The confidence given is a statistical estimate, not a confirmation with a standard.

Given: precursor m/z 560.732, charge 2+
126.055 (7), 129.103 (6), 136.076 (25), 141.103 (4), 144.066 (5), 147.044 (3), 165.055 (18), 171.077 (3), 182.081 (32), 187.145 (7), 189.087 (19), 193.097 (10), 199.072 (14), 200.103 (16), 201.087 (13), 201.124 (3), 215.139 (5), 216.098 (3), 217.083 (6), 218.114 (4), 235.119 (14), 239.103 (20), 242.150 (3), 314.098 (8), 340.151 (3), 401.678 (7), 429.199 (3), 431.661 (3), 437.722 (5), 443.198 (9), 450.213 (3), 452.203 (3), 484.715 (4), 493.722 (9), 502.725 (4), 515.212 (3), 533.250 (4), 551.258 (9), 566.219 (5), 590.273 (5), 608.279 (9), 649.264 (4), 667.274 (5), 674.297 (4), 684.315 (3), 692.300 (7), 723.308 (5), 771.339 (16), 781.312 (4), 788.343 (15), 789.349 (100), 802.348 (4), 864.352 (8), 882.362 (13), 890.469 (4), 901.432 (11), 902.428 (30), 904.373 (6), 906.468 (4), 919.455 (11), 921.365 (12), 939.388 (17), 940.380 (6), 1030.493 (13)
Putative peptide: DTDPHTNTGY (0.99)
Formula: C46H65N13O20
Calculated mass: 1119.4469 Da
Matched intensity: 57%
Backbone bonds with an ion: 8 of 9
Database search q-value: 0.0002
Protein: Cadherin-17 (CDH17, Q12864)
Protein positions: 503-512
Protein's organism: Homo sapiens
Neutral mass: 1119.449 Da
Order taken from the database: D1-T2
Identified fragments: Imm-Y (136.076), y1 (182.081), a2 (189.087), b2-H2O (199.072), internal TN (216.098), b2 (217.083), internal PH (235.119), y2 (239.103), b3-H2O (314.098), y3 (340.151), internal PHTN (450.213), internal PHTNT (551.258), b5 (566.219), internal PHTNTG (608.279), b6-H2O (649.264), b6 (667.274), y6-H2O (674.297), y6 (692.300), y7-H2O (771.339), b7 (781.312), y7 (789.349), b8-H2O (864.352), b8 (882.362), y8 (904.373), b9-H2O (921.365), b9 (939.388)

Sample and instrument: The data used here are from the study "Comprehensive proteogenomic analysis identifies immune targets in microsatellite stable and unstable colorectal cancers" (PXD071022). The sample originates from Homo sapiens. Recorded for this sample: material: primary tumor tissue (large intestine); clinical group: mucinous adenocarcinoma; extract: HLA class I peptides (W6/32 immunoprecipitation). No protease was used to prepare these peptides. Instrument | Orbitrap Ascend.